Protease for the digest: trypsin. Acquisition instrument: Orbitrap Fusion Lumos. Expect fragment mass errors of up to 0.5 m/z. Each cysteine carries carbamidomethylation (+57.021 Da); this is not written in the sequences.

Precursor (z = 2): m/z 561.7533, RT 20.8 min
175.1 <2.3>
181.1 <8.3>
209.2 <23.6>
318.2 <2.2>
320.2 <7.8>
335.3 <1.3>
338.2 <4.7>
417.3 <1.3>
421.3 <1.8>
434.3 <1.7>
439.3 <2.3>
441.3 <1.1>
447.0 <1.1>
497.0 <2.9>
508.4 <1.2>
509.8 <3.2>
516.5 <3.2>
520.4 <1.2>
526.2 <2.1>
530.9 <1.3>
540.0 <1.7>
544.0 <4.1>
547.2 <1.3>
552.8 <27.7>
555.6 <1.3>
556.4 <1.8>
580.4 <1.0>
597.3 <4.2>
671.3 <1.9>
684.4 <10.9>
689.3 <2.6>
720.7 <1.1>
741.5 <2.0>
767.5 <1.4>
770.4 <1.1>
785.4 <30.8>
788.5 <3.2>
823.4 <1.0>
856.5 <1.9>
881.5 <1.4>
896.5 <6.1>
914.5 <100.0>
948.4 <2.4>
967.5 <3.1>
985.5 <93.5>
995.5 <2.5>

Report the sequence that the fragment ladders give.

Precursor m/z 561.7533, charge 2+, neutral mass 1121.492 Da.

y ladder, starting at 19.018 for water plus a proton, read from the C-terminus:
y1 175.1: +156.1 = R
y? 597.3: +422.2 = an unassigned stretch
y? 684.4: +87.1 = S
y? 785.4: +101.0 = T
y? 914.5: +129.1 = E
y? 985.5: +71.0 = A
Taking the last y ion from MH+ leaves 137.0 = H

For the b series, read from the N-terminus and start from a proton (1.007):
b2 209.2: +208.2 = a gap that could be A + H
b3 338.2: +129.0 = E
b4 439.3: +101.1 = T
b5 526.2: +86.9 = S
b6 689.3: +163.1 = Y
b7 788.5: +99.2 = V
b8 948.4: +159.9 = C(+57.02)
Remaining mass between the last b ion and MH+ - H2O: 156.1 = R

Calculated mass 1121.492 Da; matched peptide HAETSYVCR.

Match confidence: 0.99
Peak identities:
- y1, 175.1
- a2, 181.1
- b2, 209.2
- y2-NH3, 318.2
- b3-H2O, 320.2
- b3, 338.2
- b4, 439.3
- b5, 526.2
- parent-H2O++, 552.8
- y4, 597.3
- y5, 684.4
- b6, 689.3
- y6, 785.4
- b7, 788.5
- y7-H2O, 896.5
- y7, 914.5
- b8, 948.4
- y8-H2O, 967.5
- y8, 985.5